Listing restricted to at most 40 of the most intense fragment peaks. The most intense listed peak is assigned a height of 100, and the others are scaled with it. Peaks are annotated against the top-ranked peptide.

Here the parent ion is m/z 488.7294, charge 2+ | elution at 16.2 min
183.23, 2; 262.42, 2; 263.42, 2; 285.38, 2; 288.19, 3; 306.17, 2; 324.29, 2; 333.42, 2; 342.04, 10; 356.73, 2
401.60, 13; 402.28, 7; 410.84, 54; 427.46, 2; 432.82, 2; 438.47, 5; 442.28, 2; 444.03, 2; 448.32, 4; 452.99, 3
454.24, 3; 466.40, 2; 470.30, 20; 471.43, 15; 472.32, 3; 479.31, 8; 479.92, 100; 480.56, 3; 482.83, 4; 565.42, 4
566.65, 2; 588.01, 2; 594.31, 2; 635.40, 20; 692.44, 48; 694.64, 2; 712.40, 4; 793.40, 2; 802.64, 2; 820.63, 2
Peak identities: {"y5": 635.40, "y6": 692.44, "y7": 820.63, "y7++": 410.84, "b3": 285.38, "b4": 342.04, "b4-H2O": 324.29, "parent-H2O++": 479.92}
Candidates, best first: {"GVQGPSM[Oxidation]ER": "probable"}
Formula: C38H65N13O15S
Calculated mass: 975.4444 Da
Precursor error: -0.1 ppm
Intensity explained: 65%
Cleavages seen: 3 of 8
Source protein: Isoform 2 of Kunitz-type protease inhibitor 1 (SPINT1, O43278-2)
Organism: Homo sapiens
Neutral mass: 975.444 Da
Residues the ladder does not order: G1-V2, P5-R9

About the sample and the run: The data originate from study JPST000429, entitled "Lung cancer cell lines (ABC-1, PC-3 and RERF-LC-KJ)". organism=Homo sapiens. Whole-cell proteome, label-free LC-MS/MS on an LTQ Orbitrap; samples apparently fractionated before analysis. Protein digestion was performed with trypsin. Setup: LTQ Orbitrap, CID. Fragment m/z values are accurate only to about 0.5.